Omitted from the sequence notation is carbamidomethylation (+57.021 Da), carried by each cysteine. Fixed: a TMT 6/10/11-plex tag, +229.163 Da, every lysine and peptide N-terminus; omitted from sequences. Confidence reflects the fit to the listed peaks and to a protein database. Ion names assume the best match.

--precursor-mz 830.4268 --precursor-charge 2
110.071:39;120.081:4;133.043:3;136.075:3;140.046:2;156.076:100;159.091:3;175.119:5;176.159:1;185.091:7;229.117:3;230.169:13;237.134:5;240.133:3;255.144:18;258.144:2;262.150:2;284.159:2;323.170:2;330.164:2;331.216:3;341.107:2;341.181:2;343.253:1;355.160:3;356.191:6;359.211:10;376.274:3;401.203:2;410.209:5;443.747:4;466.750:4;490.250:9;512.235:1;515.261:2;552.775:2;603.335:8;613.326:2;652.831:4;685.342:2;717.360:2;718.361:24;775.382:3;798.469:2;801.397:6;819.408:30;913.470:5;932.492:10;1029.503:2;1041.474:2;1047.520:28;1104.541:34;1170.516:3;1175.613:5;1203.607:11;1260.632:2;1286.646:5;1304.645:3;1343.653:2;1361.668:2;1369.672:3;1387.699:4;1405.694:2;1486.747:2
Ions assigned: {"156.076": "y1", "255.144": "y2", "356.191": "y3", "613.326": "y6", "359.211": "b1", "490.250": "b2", "603.335": "b3", "718.361": "b4", "819.408": "b5", "932.492": "b6", "1047.520": "b7", "1104.541": "b8", "1203.607": "b9", "1304.645": "b10", "1405.694": "b11", "237.134": "y2-H2O", "801.397": "b5-H2O", "1029.503": "b7-H2O", "1286.646": "b10-H2O", "1387.699": "b11-H2O", "1486.747": "b12-H2O", "331.216": "a1", "1175.613": "a9", "229.117": "int. LD", "240.133": "int. GVT-H2O", "258.144": "int. GVT", "330.164": "int. LDT", "110.071": "immonium H", "230.169": "tag ion"}
Proposed peptide: EMLDTIDGVTTVH (confidence 0.99)
Calculated mass: 1658.8388 Da | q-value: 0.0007 | Protein match: 26S proteasome non-ATPase regulatory subunit 13 (NEMVEDRAFT_v1g79078, A7RF73) | Observed mass: 1658.839 Da | Peptide ends: one end was not made by the enzyme

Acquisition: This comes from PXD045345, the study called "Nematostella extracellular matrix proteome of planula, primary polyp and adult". Sampled organism(s): Nematostella vectensis. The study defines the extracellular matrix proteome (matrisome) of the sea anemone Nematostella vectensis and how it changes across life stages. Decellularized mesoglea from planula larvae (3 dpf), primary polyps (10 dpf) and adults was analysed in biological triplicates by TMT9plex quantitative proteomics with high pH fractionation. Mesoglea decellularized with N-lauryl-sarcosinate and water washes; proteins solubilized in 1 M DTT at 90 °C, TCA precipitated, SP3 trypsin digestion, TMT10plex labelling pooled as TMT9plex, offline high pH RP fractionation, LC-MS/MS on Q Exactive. Experimental condition: material: decellularized mesoglea (extracellular matrix). Proteins were cut into peptides with trypsin. The peptides were measured on Q Exactive.